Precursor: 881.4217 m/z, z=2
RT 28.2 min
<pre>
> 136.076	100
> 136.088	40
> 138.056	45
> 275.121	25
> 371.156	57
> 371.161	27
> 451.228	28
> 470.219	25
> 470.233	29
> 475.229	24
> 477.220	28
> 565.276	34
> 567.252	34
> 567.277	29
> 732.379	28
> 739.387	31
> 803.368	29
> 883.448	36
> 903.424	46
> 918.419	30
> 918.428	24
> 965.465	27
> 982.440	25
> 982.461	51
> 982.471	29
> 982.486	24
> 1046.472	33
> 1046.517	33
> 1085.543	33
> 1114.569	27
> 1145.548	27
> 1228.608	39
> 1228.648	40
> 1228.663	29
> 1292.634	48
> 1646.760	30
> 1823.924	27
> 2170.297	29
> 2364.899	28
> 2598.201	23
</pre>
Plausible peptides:
* SPADVFVQWM[Oxidation]QRGQP: 90%
Chemical formula: C78H116N22O23S | Error: -0.9 ppm | Share of listed intensity explained: 20% | Cleavages seen: 6 of 14 | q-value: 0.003 | Source protein: Immunoglobulin heavy constant mu (IGHM, P01871) | Location: 357-371
Peak labels: 918.428 is y7; 1046.472 is y8; 1145.548 is y9; 1292.634 is y10; 371.156 is b4; 470.219 is b5; 1646.760 is b14; 982.486 is y8-CH4SO

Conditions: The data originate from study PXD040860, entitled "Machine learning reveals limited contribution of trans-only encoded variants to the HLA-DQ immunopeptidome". The sample derives from Homo sapiens. The sample: run type: fraction series; strain: IHW09072; material: HLA-homozygous B lymphoblastoid cells; medium: RPMI with 15% fetal bovine serum and sodium pyruvate; extract: HLA-DQ-bound peptides (SPVL3 antibody affinity eluate); fraction: RP-HPLC fraction 23. Note that the peptides were measured with no protease digestion. Note that the instrument was TripleTOF 5600.